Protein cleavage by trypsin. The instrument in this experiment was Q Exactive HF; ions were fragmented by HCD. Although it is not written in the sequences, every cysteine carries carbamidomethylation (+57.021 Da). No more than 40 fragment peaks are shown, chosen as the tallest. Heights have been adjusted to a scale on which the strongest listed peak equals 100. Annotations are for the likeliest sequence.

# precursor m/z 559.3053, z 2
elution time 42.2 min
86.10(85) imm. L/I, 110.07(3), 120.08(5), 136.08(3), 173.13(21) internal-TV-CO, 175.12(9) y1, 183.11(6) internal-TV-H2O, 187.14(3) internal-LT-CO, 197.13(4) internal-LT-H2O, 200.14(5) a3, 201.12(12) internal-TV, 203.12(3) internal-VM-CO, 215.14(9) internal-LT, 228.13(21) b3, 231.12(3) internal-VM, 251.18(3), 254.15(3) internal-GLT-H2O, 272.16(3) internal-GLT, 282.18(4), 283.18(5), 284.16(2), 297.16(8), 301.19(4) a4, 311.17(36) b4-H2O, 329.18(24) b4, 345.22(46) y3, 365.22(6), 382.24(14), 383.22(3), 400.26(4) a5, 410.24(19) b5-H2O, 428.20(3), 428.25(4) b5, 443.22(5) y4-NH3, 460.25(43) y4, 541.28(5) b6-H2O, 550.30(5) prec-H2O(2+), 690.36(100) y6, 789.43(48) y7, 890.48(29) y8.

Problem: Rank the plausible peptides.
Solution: GGLTVMVN(deam)GIR
Estimated probability: 99%

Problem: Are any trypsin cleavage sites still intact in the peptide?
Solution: Zero missed sites.

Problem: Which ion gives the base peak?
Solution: Assignment for m/z 690.36: y6, i.e. the last 6 residues (MVNGIR), charge 1+.

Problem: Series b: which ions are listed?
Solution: b3, b4 and b5.

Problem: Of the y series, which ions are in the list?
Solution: y1, y3, y4, y6, y7 and y8.